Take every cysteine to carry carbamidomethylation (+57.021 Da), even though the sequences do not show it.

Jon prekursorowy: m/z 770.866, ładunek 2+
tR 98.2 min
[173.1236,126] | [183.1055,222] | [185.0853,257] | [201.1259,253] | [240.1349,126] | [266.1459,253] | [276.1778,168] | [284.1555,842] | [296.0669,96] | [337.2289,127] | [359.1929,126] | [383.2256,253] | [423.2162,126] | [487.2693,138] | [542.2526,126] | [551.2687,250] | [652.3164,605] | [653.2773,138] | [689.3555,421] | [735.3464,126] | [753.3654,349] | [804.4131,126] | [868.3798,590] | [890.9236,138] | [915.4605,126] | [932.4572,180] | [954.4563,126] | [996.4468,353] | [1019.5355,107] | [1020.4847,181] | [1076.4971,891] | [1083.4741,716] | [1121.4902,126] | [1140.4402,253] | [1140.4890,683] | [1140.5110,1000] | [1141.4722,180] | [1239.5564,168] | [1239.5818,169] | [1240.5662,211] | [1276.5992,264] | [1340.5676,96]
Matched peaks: 201.13 -> b2, 284.16 -> b3-H2O, 359.19 -> internal-TTVG, 383.23 -> b4-H2O, 542.25 -> y10^2+, 551.27 -> y5, 652.32 -> y6, 735.35 -> y7-H2O, 753.37 -> y7, 868.38 -> y8, 996.45 -> y9, 1076.50 -> y11-CH4SO, 1083.47 -> y10, 1140.49 -> y11, 1239.56 -> y12, 1240.57 -> y12 M+1
Candidates: {"VTTVGSQDTTGAM[Oxidation]TR": "secure"}
Modified residues: oxidation on M13
Elemental formula: C60H105N19O26S
Monoisotopic mass: 1539.7199 Da
Intensity explained: 55%
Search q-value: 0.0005
From protein: Aconitate hydratase B (acnB, P56418)
Protein positions: 399-413
Taxon: Helicobacter pylori
Observed mass: 1539.717 Da
Order not fixed by the main ion series: V1-T2, G11-R15

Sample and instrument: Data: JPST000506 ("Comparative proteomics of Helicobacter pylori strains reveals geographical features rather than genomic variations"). Experimental condition: organism: Helicobacter pylori. Digest: trypsin.